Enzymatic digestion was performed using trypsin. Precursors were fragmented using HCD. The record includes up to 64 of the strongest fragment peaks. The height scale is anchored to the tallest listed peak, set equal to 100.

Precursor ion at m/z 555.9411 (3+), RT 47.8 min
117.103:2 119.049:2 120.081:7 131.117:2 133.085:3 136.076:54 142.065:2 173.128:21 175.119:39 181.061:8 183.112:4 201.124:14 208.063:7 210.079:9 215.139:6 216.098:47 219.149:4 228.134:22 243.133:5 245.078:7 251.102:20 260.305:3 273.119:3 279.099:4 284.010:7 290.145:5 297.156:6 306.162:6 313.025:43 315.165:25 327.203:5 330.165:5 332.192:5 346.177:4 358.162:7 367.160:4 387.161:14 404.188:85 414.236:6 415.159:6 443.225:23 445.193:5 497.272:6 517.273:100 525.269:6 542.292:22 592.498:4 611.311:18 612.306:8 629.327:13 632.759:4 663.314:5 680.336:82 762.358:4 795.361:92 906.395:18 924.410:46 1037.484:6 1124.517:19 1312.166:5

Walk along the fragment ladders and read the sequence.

Given a precursor m/z of 555.9411 and a charge of 3+, the neutral mass equals 1664.801 Da.

y ladder, read from the C-terminal end, beginning with water plus a proton (19.018):
y1 175.119: +156.101 = R
y2 290.145: +115.026 = D
y3 404.188: +114.043 = N
y4 517.273: +113.085 = L/I
y5 680.336: +163.063 = Y
y6 795.361: +115.025 = D
y7 924.410: +129.049 = E
y8 1037.484: +113.074 = L/I
y9 1124.517: +87.033 = S
Last y ion to MH+: 541.29 = a gap of unknown composition

b ladder from the N-terminus, baseline proton = 1.007:
b2 216.098: +215.091 = a gap that may be N + T, or Q + S (this step gives no order)
b3 315.165: +99.067 = V
b4 443.225: +128.060 = Q
b5 542.292: +99.067 = V
b6 629.327: +87.035 = S

Together the steps give [gap 215.091]VQVSLEDYLNDR, with each open stretch written as its mass. Leu and Ile weigh the same, so both are written L.

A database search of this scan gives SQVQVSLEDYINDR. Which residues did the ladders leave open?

215.091 Da is SQ, whose residues add up to 215.091.
Peptide mass: 1664.801 Da (calculated).

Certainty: near certain
Fragment ions: immonium Y (136.076) | internal SL-CO (173.128) | y_1 (175.119) | internal SL-H2O (183.112) | internal SL (201.124) | internal LE-CO (215.139) | b_2 (216.098) | internal QV (228.134) | internal LE (243.133) | internal ED (245.078) | internal DY-CO (251.102) | y_2-NH3 (273.119) | internal DY (279.099) | y_2 (290.145) | b_3-H2O (297.156) | b_3 (315.165) | internal VQV (327.203) | internal SLE (330.165) | internal LED (358.162) | y_3-NH3 (387.161) | y_3 (404.188) | internal VQVS (414.236) | b_4 (443.225) | internal SLED (445.193) | y_4 (517.273) | b_5-NH3 (525.269) | b_5 (542.292) | b_6-H2O (611.311) | y_10^2 (612.306) | b_6 (629.327) | y_5-NH3 (663.314) | y_5 (680.336) | y_6 (795.361) | y_7-H2O (906.395) | y_7 (924.410) | y_8 (1037.484) | y_9 (1124.517)